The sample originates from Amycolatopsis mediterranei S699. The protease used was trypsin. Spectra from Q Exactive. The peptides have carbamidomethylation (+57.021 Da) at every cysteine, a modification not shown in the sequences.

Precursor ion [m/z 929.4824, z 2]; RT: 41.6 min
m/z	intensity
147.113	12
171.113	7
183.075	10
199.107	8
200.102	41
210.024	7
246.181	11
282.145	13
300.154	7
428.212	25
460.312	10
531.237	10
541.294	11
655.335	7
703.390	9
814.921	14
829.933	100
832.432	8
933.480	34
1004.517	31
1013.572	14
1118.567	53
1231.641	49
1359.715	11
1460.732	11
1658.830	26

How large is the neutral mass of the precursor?
(m/z − 1.00728) × 2 = 1856.950 Da.

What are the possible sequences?
  AQPTTQLNATEQDTLVK, 99%

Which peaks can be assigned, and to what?
y1: 147.113
y2: 246.181
y4: 460.312
y6: 703.390
y7: 832.432
y8: 933.480
y9: 1004.517
y10: 1118.567
y11: 1231.641
y12: 1359.715
y13: 1460.732
y15: 1658.830
y15 2+: 829.933
b2: 200.102
b2-NH3: 183.075
int. PT-CO: 171.113
int. PT: 199.107
int. PTT-H2O: 282.145
int. PTT: 300.154
int. QPTT: 428.212
int. PTTQL: 541.294
int. PTTQLN: 655.335

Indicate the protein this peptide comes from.
TNT domain-containing protein (RAM_04180, A0A9R0U693), residues 4 to 20.

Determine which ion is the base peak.
The peak at m/z 829.933 is y15 2+: the last 15 residues (PTTQLNATEQDTLVK), charge 2+.